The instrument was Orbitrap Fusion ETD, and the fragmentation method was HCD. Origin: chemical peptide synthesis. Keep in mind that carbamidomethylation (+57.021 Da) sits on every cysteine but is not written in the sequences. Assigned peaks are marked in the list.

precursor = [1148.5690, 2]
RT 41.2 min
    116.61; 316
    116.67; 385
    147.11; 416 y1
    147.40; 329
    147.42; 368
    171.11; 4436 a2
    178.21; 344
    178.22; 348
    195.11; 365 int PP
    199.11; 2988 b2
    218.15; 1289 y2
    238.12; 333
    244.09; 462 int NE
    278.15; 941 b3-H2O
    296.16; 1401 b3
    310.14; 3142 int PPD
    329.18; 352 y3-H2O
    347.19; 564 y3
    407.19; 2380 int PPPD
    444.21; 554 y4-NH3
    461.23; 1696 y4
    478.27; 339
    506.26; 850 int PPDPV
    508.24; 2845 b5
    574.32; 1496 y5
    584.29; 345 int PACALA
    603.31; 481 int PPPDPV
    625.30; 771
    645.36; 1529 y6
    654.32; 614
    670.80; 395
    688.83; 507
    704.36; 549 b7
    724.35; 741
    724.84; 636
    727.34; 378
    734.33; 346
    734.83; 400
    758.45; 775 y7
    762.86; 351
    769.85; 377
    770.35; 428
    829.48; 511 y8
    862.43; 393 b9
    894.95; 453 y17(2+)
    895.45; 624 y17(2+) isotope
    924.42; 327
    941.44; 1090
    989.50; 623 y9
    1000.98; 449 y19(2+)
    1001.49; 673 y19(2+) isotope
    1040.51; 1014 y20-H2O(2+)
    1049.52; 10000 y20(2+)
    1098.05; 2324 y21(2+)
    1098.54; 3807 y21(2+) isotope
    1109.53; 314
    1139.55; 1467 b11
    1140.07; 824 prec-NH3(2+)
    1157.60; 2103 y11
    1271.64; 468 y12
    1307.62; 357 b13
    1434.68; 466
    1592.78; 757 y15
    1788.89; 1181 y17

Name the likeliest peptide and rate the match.
TPPPDPVGTYNPACALALNEAK
Chance of being right: 0.99

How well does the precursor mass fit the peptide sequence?
Theoretical m/z = 1148.5675, thus error = +1.3 ppm.

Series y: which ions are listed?
y1, y2, y3, y4, y5, y6, y7, y8, y9, y11, y12, y15, y17, y19, y20 and y21.

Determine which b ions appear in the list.
b2, b3, b5, b7, b9, b11 and b13.